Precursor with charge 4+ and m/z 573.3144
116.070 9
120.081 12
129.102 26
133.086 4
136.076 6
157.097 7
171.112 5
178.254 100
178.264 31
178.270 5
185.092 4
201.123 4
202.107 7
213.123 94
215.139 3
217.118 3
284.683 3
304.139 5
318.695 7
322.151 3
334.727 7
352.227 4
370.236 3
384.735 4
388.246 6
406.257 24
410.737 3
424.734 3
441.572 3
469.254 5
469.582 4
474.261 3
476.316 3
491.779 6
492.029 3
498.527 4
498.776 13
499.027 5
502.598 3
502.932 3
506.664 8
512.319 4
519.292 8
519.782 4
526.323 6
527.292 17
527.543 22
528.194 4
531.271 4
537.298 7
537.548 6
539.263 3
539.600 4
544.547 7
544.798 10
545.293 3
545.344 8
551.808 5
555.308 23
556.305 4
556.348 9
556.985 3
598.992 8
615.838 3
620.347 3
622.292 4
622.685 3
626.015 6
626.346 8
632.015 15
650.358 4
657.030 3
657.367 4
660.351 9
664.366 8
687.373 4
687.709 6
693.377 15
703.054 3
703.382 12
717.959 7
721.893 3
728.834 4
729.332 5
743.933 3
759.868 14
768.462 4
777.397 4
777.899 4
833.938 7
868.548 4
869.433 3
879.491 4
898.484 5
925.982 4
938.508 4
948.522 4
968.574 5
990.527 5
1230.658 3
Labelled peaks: y1 (116.07), y2 (213.12), y13 2+ (721.89), y14 3+ (519.29), y15 3+ (556.99), y18 3+ (657.03), y19 4+ (527.29), b2 (185.09), b3 (322.15), b6 (622.29), b8 2+ (424.73), b16 2+ (869.43), b17 2+ (925.98), b18 3+ (660.35), b19 3+ (693.38), y9-NH3 (948.52), b3-H2O (304.14), a2 (157.10), immonium F (120.08), y19 4+ isotope (527.54), y18 3+ isotope (657.37)
Possible identities: {"SPHGKDLLFKDSAHGFLKVPP": "confident"}
Formula: C107H164N28O28 | Calculated monoisotopic mass: 2289.2270 Da | Mass error: +0.7 ppm | Bond coverage: 10 of 20 | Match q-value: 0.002 | Species: Homo sapiens | Order taken from the database: S1-P2, G4-D6, F9-F16

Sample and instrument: Derived from Homo sapiens. Experimental condition: material: brain tumor tissue; clinical group: medulloblastoma; extract: HLA class II immunoprecipitation (Tü39 and L243). Undigested sample; no protease applied. Acquisition details: instrument Orbitrap Fusion Lumos, fragmentation HCD.